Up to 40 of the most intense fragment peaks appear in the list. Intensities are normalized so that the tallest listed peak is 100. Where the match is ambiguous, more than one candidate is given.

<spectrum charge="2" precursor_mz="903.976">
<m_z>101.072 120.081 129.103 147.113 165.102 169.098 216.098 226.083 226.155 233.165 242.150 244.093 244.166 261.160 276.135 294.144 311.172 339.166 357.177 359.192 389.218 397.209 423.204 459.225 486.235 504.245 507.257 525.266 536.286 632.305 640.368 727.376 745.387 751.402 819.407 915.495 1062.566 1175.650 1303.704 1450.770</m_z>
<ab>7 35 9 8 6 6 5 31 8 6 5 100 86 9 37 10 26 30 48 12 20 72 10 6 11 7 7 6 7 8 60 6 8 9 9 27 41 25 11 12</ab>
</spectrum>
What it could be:
1. ENIFQLFFQPALDPK, probability 0.99
Mods: none; Formula: C87H127N19O23; Theoretical neutral mass: 1805.9352 Da; Taxon: Bacillus subtilis; Order not fixed by the main ion series: E1-N2, F8-Q9, P10-L12
Assignments: 101.07 [immonium Q]; 120.08 [immonium F]; 129.10 [y1-H2O]; 147.11 [y1]; 169.10 [int(PA)]; 216.10 [a2]; 226.08 [b2-H2O]; 226.16 [y2-H2O]; 233.17 [int(IF-CO)]; 242.15 [int(QL)]; 244.09 [b2]; 244.17 [y2]; 261.16 [int(IF)]; 276.14 [int(FQ)]; 339.17 [b3-H2O]; 357.18 [b3]; 359.19 [y3]; 389.22 [int(IFQ)]; 397.21 [int(PALD)]; 423.20 [int(FFQ)]; 486.24 [b4-H2O]; 504.25 [b4]; 536.29 [int(FQLF)]; 632.31 [b5]; 640.37 [y6]; 727.38 [b6-H2O]; 745.39 [b6]; 751.40 [y7-NH3]; 915.50 [y8]; 1062.57 [y9]; 1175.65 [y10]; 1303.70 [y11]; 1450.77 [y12]

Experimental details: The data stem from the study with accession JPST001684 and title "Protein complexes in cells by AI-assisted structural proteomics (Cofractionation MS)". The sample comes from Bacillus subtilis subsp. subtilis str. 168. Recorded for this sample: strain: 168. Digested with trypsin. Spectra were acquired on Q Exactive.